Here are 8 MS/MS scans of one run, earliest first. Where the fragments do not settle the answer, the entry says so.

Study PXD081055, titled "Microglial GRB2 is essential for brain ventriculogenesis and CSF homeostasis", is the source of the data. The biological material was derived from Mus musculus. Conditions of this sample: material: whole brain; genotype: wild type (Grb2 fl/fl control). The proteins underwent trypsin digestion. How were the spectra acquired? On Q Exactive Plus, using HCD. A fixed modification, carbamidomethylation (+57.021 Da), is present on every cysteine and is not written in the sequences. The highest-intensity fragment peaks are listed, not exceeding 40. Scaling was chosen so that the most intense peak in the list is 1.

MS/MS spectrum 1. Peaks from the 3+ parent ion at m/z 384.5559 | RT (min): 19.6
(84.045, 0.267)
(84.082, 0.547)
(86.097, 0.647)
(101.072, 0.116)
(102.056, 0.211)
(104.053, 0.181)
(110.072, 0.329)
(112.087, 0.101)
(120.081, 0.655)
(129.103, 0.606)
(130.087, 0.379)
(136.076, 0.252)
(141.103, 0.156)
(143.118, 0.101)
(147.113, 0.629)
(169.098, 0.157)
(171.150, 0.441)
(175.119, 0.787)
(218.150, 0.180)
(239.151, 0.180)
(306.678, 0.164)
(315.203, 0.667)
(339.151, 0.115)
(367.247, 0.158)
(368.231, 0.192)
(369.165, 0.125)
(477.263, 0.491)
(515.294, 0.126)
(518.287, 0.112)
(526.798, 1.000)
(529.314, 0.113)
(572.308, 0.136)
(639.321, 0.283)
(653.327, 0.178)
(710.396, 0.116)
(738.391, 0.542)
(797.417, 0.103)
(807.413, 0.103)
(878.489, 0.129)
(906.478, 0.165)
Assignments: 147.11 y1; 218.15 y2; 315.20 y3; 572.31 y6; 797.42 y8; 477.26 y9++; 526.80 y10++; 129.10 y1-H2O; 130.09 y1-NH3; 518.29 y10-NH3++; 171.15 a2; 84.05 Imm-E-H2O; 84.08 Imm-K-NH3; 101.07 Imm-Q; 102.06 Imm-E; 112.09 Imm-R-NH3
Likeliest peptide: VVRPQGAEPAK
Chance of being right: 99%
PTMs: none
Formula: C50H86N16O15
Intensity explained: 50%
Order not fixed by the main ion series: P4-Q5, G6-E8

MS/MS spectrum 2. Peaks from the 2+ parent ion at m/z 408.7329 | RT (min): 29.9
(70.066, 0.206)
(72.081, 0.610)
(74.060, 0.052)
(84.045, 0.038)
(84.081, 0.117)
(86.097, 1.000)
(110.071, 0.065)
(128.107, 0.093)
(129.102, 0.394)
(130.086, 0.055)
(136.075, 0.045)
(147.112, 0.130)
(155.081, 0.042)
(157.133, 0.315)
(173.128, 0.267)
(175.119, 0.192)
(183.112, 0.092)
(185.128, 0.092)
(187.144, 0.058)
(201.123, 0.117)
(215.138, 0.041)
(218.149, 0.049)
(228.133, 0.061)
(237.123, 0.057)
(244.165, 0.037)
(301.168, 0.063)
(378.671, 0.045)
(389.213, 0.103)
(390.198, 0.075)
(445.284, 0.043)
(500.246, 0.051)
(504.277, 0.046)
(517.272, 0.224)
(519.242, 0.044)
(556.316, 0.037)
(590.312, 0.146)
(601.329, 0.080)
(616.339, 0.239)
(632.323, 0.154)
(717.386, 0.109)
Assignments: 175.12 y1; 389.21 y3; 517.27 y4; 616.34 y5; 717.39 y6; 201.12 b2; 500.25 y4-NH3; 183.11 b2-H2O; 173.13 a2; 72.08 Imm-V; 74.06 Imm-T; 84.05 Imm-Q-NH3
Likeliest peptide: VTVQVDR
Chance of being right: 99%
PTMs: none
Formula: C34H61N11O12
Intensity explained: 37%
Order not fixed by the main ion series: V5-D6

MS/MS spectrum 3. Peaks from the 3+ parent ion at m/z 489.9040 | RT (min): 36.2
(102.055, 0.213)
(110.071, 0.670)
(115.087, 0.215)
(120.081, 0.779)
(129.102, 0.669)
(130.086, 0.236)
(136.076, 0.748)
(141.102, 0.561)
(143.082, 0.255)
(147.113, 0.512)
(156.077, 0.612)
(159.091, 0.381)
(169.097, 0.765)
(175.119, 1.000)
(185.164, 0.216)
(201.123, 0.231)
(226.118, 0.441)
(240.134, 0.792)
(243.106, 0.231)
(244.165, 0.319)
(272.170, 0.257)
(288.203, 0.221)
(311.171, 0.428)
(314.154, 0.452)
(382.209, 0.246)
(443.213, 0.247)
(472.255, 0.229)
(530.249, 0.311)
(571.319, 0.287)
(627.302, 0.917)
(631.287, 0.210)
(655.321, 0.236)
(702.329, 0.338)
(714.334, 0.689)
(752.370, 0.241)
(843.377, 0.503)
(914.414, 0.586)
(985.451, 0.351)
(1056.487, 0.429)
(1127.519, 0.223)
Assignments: 175.12 y1; 443.21 y3; 530.25 y4; 627.30 y5; 314.15 y5++; 714.33 y6; 843.38 y7; 914.41 y8; 985.45 y9; 1056.49 y10; 1127.52 y11; 226.12 b3-H2O; 240.13 int PAA; 311.17 int PAAA; 382.21 int PAAAA; 102.06 Imm-E; 110.07 Imm-H
Likeliest peptide: GSVPAAAAESPSMHR
Chance of being right: 99%
PTMs: none
Formula: C60H98N20O21S
Intensity explained: 49%
Order not fixed by the main ion series: G1-P4, M13-H14

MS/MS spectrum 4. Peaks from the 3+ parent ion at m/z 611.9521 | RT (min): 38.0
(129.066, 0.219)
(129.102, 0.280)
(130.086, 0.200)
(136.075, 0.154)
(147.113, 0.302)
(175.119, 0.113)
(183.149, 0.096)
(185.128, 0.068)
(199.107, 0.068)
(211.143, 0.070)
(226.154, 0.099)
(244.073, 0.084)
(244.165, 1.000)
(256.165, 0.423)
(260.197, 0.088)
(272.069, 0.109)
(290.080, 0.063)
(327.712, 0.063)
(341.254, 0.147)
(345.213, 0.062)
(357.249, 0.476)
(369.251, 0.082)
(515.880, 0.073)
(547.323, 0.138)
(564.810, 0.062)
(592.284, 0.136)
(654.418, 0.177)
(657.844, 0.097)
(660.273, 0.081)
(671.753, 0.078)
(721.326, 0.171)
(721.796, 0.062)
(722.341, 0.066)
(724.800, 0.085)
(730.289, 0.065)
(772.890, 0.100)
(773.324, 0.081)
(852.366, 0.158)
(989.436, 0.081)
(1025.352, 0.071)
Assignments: 147.11 y1; 260.20 y2; 357.25 y3; 654.42 y6; 327.71 y6++; 564.81 y10++; 657.84 y12++; 772.89 y14++; 290.08 b2; 129.10 y1-H2O; 130.09 y1-NH3; 272.07 b2-H2O
Likeliest peptide: ECTEGEHAEHPTVPLK
Chance of being right: 90%
PTMs: only the fixed ones
Formula: C77H120N22O28S
Intensity explained: 33%
Order not fixed by the main ion series: E1-C2, T3-E4, G5-E6, H7-H10, P11-V13

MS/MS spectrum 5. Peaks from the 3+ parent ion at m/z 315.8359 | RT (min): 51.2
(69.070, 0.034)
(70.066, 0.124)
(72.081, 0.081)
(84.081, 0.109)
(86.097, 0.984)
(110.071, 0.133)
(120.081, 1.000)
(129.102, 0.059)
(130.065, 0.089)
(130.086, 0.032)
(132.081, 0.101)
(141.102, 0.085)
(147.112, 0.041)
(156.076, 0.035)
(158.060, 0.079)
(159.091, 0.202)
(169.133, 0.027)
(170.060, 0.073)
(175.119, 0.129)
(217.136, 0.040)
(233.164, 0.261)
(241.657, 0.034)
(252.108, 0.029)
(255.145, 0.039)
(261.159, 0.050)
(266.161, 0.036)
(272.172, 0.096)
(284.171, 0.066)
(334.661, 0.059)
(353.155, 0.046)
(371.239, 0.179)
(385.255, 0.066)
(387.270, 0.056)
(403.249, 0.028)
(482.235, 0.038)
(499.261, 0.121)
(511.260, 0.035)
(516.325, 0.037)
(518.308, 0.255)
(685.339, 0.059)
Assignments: 147.11 y1; 284.17 y2; 499.26 y4; 685.34 y5; 261.16 b2; 129.10 y1-H2O; 130.09 y1-NH3; 266.16 y2-H2O; 482.24 y4-NH3; 334.66 y5-NH3++; 233.16 a2; 252.11 int NH; 353.16 int TNH; 84.08 Imm-K-NH3; 86.10 Imm-L/I; 110.07 Imm-H; 120.08 Imm-F; 159.09 Imm-W
Likeliest peptide: FIWTNHK
Chance of being right: 99%
PTMs: none
Formula: C46H64N12O10
Intensity explained: 66%
Order not fixed by the main ion series: F1-I2, T4-N5

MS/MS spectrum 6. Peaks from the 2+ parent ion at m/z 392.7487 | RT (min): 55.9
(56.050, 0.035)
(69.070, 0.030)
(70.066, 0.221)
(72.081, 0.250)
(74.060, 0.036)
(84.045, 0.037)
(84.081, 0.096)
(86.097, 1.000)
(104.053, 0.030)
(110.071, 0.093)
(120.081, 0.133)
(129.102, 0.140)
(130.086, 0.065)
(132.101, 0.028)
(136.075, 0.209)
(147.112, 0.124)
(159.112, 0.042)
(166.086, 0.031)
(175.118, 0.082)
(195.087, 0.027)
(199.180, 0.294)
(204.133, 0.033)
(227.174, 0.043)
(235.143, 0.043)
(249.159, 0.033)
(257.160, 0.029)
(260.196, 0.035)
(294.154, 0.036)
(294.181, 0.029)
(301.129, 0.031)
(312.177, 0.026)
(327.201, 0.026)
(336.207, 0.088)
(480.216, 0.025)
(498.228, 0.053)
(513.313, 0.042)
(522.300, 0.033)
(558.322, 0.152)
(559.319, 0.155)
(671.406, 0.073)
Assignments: 147.11 y1; 260.20 y2; 671.41 y6; 336.21 y6++; 129.10 y1-H2O; 130.09 y1-NH3; 327.20 y6-H2O++; 199.18 int LL-CO; 227.17 int LL; 70.07 Imm-P; 84.08 Imm-K-NH3; 86.10 Imm-L/I
Likeliest peptide: IPNSLLK
Chance of being right: 65%
Other candidates: LIGPSLGK - 5%
Different peptides fit this precursor.

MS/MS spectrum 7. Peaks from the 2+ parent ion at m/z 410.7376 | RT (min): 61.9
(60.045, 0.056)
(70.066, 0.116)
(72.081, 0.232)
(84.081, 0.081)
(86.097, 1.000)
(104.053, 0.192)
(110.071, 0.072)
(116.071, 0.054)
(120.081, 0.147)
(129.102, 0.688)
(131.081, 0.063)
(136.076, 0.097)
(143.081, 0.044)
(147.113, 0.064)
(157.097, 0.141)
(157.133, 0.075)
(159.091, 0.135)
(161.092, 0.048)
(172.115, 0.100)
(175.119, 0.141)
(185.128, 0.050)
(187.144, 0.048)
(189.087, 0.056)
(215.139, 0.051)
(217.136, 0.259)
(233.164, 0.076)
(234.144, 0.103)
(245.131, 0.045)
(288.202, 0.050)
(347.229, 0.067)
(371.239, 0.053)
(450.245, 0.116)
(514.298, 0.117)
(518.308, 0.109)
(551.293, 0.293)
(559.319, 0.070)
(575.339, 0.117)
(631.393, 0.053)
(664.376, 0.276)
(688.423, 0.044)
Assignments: 175.12 y1; 450.25 y3; 551.29 y4; 664.38 y5; 157.10 b2; 129.10 a2; 187.14 int LT-CO; 215.14 int LT; 72.08 Imm-V; 86.10 Imm-L/I; 120.08 Imm-F
Likeliest peptide: GVLTQFR
Chance of being right: 95%
PTMs: none
Formula: C37H61N11O10
Intensity explained: 56%
Order not fixed by the main ion series: G1-V2, Q5-F6

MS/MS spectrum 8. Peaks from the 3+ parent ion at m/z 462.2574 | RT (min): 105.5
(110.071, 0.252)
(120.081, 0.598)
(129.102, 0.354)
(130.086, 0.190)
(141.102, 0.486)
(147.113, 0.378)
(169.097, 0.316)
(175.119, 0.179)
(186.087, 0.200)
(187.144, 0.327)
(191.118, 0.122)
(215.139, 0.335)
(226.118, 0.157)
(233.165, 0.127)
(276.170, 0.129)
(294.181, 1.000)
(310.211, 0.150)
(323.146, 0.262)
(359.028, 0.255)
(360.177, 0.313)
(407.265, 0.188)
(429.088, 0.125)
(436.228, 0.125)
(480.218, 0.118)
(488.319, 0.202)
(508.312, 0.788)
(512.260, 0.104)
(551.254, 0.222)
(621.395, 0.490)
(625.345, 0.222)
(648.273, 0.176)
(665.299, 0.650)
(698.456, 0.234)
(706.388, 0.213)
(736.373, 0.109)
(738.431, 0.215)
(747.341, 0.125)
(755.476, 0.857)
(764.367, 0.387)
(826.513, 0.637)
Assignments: 147.11 y1; 294.18 y2; 407.27 y3; 508.31 y4; 621.40 y5; 186.09 b2; 323.15 b3; 436.23 b4; 551.25 b5; 665.30 b6; 764.37 b7; 129.10 y1-H2O; 130.09 y1-NH3; 276.17 y2-H2O; 648.27 b6-NH3; 747.34 b7-NH3; 736.37 a7; 187.14 int IT-CO; 215.14 int IT; 480.22 int NHLD; 110.07 Imm-H; 120.08 Imm-F
Likeliest peptide: ANHLDNVITIFK
Chance of being right: 99%
PTMs: none
Formula: C63H101N17O18
Intensity explained: 60%
Order not fixed by the main ion series: A1-N2